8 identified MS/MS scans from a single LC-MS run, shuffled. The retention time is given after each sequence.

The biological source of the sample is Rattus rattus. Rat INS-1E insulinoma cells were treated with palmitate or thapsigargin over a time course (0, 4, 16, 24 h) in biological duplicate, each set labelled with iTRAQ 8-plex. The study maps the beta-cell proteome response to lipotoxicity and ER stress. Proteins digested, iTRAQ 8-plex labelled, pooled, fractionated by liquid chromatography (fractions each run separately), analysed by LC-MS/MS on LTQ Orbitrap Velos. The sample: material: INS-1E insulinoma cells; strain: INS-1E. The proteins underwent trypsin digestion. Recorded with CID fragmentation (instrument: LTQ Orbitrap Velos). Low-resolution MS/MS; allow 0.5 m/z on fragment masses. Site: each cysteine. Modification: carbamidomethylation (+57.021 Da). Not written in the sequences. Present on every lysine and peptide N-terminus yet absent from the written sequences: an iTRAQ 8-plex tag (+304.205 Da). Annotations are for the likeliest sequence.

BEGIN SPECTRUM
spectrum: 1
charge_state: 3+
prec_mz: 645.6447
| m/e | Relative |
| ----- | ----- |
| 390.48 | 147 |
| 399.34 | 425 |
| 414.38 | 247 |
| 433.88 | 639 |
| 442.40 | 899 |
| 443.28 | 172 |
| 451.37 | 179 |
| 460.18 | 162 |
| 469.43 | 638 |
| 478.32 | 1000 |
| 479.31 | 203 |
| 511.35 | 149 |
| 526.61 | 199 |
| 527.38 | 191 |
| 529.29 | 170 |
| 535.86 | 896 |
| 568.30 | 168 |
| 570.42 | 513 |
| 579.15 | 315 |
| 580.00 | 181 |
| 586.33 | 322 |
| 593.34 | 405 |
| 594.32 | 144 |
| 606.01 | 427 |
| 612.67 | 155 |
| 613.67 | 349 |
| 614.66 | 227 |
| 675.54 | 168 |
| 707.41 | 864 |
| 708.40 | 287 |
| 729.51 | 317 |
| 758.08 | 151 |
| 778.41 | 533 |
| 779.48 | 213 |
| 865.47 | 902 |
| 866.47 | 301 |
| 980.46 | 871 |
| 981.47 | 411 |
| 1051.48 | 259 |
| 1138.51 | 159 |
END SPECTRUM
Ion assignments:
478.32  y4
593.34  y5
707.41  y6
778.41  y7
865.47  y8
980.46  y9
1051.48  y10
1138.51  y11
675.54  y13²⁺
442.40  b1
529.29  b2
586.33  b3
399.34  b5²⁺
535.86  b8²⁺
579.15  b9²⁺
729.51  b12²⁺
758.08  b13²⁺
511.35  b2-H2O
568.30  b3-H2O
606.01  b10-H2O²⁺
414.38  a1
443.28  b1 13C
479.31  y4 13C
594.32  y5 13C
708.40  y6 13C
866.47  y8 13C
981.47  y9 13C
First choice: HSGPNSADSANDGFVR (confident)
RT (min): 21.4

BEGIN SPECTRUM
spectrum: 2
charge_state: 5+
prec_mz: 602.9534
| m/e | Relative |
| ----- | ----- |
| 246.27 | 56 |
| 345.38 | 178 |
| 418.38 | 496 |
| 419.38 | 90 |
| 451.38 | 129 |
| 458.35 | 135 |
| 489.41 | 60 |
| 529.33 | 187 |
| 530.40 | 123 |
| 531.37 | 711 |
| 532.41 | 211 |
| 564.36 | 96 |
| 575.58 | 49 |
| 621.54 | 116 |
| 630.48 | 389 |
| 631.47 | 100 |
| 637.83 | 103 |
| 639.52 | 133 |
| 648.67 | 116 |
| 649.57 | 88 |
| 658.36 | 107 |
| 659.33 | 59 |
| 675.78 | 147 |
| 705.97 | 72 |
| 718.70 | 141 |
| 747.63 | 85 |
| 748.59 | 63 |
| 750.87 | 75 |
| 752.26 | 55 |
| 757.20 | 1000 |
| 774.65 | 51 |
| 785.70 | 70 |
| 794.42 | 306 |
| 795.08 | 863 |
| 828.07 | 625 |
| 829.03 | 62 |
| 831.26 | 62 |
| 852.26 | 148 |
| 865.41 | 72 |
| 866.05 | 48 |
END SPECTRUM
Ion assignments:
246.27  y2
345.38  y3
458.35  y4
529.33  y5
658.36  y6
648.67  y12²⁺
705.97  y13²⁺
774.65  y14²⁺
831.26  y15²⁺
637.83  y17³⁺
718.70  y19³⁺
757.20  y20³⁺
794.42  y21³⁺
418.38  b1
531.37  b2
630.48  b3
747.63  b17³⁺
639.52  y12-H2O²⁺
675.78  y18³⁺ or b9²⁺
419.38  b1 13C
532.41  b2 13C
631.47  b3 13C
659.33  y6 13C
First choice: LIVLDEIHLLHDDRGPVLEALVAR (confident)
RT (min): 61.4

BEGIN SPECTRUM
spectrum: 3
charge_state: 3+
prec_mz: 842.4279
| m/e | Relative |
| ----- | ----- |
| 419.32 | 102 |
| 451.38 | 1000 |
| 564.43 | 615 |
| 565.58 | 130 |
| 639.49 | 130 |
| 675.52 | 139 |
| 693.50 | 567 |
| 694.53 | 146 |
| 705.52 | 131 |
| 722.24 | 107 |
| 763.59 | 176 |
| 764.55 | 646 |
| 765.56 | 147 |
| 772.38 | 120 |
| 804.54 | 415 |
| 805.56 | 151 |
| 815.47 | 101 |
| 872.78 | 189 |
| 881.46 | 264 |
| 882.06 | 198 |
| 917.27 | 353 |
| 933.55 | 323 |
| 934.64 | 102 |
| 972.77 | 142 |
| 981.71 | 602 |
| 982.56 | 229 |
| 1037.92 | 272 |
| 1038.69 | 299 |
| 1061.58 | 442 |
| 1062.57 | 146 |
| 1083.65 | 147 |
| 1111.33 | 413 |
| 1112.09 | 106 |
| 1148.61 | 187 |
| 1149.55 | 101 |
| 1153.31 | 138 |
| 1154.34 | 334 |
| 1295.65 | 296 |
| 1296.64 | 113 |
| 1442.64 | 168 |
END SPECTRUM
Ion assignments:
451.38  y1
564.43  y2
693.50  y3
764.55  y4
982.56  y6
1083.65  y7
419.32  b1
705.52  b4
804.54  b5
933.55  b6
1061.58  b7
1148.61  b8
1295.65  b9
1442.64  b10
722.24  b10²⁺
772.38  b11²⁺
881.46  b13²⁺
917.27  b14²⁺
981.71  b15²⁺
1037.92  b16²⁺
675.52  y3-H2O
639.49  b9-H2O²⁺
763.59  b11-H2O²⁺
972.77  b15-H2O²⁺
565.58  y2 13C
694.53  y3 13C
765.56  y4 13C
805.56  b5 13C
934.64  b6 13C
1062.57  b7 13C
1149.55  b8 13C
1296.64  b9 13C
First choice: NATNVEQSFM(ox)TM(ox)AAEIK (confident)
RT (min): 45.6

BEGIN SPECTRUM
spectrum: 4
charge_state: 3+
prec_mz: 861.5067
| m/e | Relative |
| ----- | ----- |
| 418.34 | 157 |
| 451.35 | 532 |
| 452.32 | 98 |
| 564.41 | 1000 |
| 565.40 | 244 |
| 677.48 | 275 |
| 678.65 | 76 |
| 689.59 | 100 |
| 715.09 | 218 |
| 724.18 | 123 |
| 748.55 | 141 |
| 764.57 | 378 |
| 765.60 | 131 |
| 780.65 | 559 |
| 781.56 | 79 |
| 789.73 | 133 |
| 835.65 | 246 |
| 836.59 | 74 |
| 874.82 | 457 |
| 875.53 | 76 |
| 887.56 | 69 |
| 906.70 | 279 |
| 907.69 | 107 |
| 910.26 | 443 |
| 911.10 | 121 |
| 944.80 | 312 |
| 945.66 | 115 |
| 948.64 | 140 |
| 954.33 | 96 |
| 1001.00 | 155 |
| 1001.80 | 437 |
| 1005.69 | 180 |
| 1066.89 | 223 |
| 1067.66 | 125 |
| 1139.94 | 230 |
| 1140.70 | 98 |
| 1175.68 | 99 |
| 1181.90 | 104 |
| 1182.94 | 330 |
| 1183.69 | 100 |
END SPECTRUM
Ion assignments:
451.35  y1
564.41  y2
677.48  y3
764.57  y4
835.65  y5
906.70  y6
1005.69  y7
418.34  b1
748.55  b4
948.64  b6
1175.68  b9
689.59  b11²⁺
874.82  b15²⁺
910.26  b16²⁺
1066.89  b19²⁺
724.18  b12-H2O²⁺
944.80  b17-H2O²⁺
780.65  b13-H2O²⁺ or y13-H2O²⁺
789.73  y13²⁺ or b13²⁺
452.32  y1 13C
565.40  y2 13C
678.65  y3 13C
765.60  y4 13C
836.59  y5 13C
907.69  y6 13C
First choice: IGCLLSGGLDSSLVAASLLK (confident)
RT (min): 70.2

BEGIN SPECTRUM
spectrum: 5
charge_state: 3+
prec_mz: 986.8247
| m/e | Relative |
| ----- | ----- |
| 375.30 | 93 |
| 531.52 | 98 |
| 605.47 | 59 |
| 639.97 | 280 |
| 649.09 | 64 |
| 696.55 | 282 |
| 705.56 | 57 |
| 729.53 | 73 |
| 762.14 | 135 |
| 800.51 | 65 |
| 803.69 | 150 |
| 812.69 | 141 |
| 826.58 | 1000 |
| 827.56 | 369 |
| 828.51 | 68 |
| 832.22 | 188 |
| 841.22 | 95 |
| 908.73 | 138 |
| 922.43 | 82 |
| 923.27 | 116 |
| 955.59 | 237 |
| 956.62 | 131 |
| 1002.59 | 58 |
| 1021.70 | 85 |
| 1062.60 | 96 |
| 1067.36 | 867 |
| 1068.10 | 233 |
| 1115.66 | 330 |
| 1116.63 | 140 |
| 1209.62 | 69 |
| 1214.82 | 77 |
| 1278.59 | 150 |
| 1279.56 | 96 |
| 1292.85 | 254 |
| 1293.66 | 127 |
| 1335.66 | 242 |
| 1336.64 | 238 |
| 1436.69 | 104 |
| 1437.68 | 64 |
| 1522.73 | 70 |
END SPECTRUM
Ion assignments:
375.30  y3
531.52  y5
729.53  y7
826.58  y8
955.59  y9
1115.66  y10
1278.59  y11
1335.66  y12
1436.69  y13
800.51  b5
1062.60  b7
1209.62  b8
605.47  b8²⁺
649.09  b9²⁺
705.56  b10²⁺
1522.73  b11
762.14  b11²⁺
812.69  b12²⁺
841.22  b13²⁺
922.43  b14²⁺
1002.59  b15²⁺
1067.36  b16²⁺
1214.82  b19²⁺
1292.85  b21²⁺
696.55  b10-H2O²⁺
803.69  b12-H2O²⁺
639.97  y11²⁺ or b9-H2O²⁺
832.22  y15²⁺ or b13-H2O²⁺
827.56  y8 13C
956.62  y9 13C
1116.63  y10 13C
1279.56  y11 13C
1336.64  y12 13C
1437.68  y13 13C
First choice: HGGEDYVFSLLTGYCEPPTGVSLR (confident)
RT (min): 59.2

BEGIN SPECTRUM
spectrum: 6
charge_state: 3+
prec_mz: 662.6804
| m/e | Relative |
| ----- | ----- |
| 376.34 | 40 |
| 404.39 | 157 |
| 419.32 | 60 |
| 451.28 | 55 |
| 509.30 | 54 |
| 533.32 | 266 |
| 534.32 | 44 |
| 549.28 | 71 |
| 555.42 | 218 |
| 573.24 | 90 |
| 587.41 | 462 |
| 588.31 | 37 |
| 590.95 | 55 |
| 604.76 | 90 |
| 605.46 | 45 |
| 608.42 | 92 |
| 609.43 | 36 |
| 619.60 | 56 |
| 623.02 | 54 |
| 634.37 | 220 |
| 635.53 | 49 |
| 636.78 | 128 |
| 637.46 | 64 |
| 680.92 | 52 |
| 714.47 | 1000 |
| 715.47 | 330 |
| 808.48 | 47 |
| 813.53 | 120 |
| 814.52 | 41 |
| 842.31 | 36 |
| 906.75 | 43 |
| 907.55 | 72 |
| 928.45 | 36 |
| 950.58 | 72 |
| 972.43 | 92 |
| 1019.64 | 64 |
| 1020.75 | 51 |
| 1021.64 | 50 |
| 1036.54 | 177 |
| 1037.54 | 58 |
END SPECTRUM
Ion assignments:
714.47  y6
813.53  y7
950.58  y8
419.32  b1
808.48  b4
907.55  b5
1036.54  b6
587.41  b7²⁺
636.78  b8²⁺
906.75  b13²⁺
549.28  b2-NH3
715.47  y6 13C
814.52  y7 13C
1037.54  b6 13C
First choice: NM(ox)QNVEHVPLTLDR (confident)
RT (min): 35.3

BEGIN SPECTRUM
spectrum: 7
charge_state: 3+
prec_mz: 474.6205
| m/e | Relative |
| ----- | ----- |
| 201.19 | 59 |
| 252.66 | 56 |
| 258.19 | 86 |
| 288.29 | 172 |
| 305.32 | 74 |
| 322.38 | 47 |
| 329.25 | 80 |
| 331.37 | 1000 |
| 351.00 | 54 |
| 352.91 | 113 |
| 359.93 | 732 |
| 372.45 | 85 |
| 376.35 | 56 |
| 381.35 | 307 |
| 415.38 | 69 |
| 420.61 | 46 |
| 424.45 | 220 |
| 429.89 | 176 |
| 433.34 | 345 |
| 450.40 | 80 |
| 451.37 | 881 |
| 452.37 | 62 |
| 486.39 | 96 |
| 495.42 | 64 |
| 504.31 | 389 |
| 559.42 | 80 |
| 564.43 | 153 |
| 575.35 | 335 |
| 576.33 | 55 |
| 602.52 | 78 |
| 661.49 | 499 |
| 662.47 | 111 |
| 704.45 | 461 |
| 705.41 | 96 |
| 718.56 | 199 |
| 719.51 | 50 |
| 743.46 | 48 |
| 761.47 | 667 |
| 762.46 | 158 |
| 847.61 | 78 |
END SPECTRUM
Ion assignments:
451.37  y1
564.43  y2
661.49  y3
331.37  y3²⁺
718.56  y4
359.93  y4²⁺
847.61  y5
424.45  y5²⁺
495.42  y7²⁺
433.34  b1
504.31  b2
252.66  b2²⁺
575.35  b3
288.29  b3²⁺
704.45  b4
352.91  b4²⁺
761.47  b5
381.35  b5²⁺
429.89  b6²⁺
415.38  y5-H2O²⁺
743.46  b5-H2O
372.45  b5-H2O²⁺
452.37  y1 13C
576.33  b3 13C
662.47  y3 13C
705.41  b4 13C
719.51  y4 13C
762.46  b5 13C
First choice: QAAEGPLK (confident)
RT (min): 24.6

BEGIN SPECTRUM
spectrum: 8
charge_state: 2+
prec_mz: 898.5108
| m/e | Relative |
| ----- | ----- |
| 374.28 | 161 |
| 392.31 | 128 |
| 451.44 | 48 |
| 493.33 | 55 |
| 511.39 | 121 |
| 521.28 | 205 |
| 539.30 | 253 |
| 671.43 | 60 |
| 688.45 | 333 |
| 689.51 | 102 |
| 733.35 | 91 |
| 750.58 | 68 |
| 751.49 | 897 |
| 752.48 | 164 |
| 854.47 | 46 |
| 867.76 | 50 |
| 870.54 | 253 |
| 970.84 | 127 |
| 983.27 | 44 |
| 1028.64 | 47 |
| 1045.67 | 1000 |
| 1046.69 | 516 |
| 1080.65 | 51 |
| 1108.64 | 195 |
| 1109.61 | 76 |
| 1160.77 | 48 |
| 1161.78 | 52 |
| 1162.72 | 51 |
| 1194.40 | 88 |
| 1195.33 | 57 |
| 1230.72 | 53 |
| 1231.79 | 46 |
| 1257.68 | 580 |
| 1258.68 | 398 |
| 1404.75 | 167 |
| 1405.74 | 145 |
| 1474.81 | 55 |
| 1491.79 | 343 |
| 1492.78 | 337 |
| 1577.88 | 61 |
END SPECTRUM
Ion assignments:
688.45  y6
1045.67  y9
1160.77  y10
1257.68  y11
1404.75  y12
392.31  b1
539.30  b2
751.49  b4
1108.64  b7
1474.81  b11
671.43  y6-NH3
1028.64  y9-NH3
521.28  b2-H2O
733.35  b4-H2O
511.39  a2
870.54  a5
1080.65  a7
689.51  y6 13C
752.48  b4 13C
1046.69  y9 13C
1109.61  b7 13C
1258.68  y11 13C
1405.74  y12 13C
First choice: SFPDFPIPGVLFR (confident)
RT (min): 64.7